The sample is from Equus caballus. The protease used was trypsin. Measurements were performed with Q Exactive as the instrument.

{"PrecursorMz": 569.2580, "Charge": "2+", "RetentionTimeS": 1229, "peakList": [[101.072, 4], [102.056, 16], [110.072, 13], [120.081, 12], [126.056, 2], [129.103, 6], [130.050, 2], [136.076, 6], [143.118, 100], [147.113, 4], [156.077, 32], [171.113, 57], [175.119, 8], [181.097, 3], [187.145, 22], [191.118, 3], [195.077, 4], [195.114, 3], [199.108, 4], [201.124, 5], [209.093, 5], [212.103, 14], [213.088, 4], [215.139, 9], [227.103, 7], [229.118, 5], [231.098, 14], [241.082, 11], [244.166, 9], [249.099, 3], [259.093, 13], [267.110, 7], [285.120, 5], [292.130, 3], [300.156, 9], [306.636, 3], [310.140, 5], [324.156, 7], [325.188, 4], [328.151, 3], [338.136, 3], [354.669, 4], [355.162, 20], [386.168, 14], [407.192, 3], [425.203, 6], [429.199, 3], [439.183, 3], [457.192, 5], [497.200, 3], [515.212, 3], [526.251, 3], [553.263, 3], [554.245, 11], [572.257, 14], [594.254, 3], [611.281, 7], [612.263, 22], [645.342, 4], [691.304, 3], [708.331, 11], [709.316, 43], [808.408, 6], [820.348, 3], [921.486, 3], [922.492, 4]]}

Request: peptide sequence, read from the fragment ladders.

Taking the precursor at m/z 569.2580 with its charge of 2+, we get a neutral mass of 1136.501 Da.

y ions in order from the C-terminus, measured from water plus a proton (19.018):
y1 156.077: +137.059 = H
y2 285.120: +129.043 = E
y3 386.168: +101.048 = T
y4 515.212: +129.044 = a gap consistent with E
y5 612.263: +97.051 = P
y6 709.316: +97.053 = P
Difference between MH+ and the last y ion: 428.19 = an unread stretch

The b ladder begins at 1.007 (a proton) and is read from the N-terminus:
b2 171.113: +170.106 = a gap (could be A + V, or G + L/I, in either order)
b3 300.156: +129.043 = E
b4 429.199: +129.043 = E
b5 526.251: +97.052 = P

Partial sequence: <gap 170.106>EEPP<gap 129.044>TEH.

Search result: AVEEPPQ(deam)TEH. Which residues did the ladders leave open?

- AV: calculated 170.106, observed 170.106
- Q(deam): calculated 129.043, observed 129.044
Whole peptide: calculated 1136.499 Da, measured 1136.501.

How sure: 0.99
Ions assigned: a2 at 143.118 | b2 at 171.113 | y6 at 709.316 | y1 at 156.077 | y5 at 612.263 | y6²⁺ at 355.162 | imm(E) at 102.056 | y3 at 386.168 | internal Q(deam)T at 231.098 | imm(H) at 110.072 | internal EE at 259.093 | internal PPQ(deam)TE at 554.245 | internal EE-H2O at 241.082 | b3 at 300.156 | y2-H2O at 267.110 | internal EPP at 324.156 | internal EP at 227.103 | internal PPQ(deam)T at 425.203 | internal VE at 229.118 | y2 at 285.120 | internal PQ(deam)T-H2O at 310.140 | internal PQ(deam)TE at 457.192 | internal EP-H2O at 209.093 | internal VE-CO at 201.124 | internal EP-CO at 199.108 | internal Q(deam)T-H2O at 213.088 | b5 at 526.251 | y5-H2O at 594.254 | y7-H2O at 820.348 | b4 at 429.199 | internal PQ(deam)T at 328.151 | internal PP at 195.114 | y5²⁺ at 306.636 | y6-H2O at 691.304 | y4-H2O at 497.200 | y4 at 515.212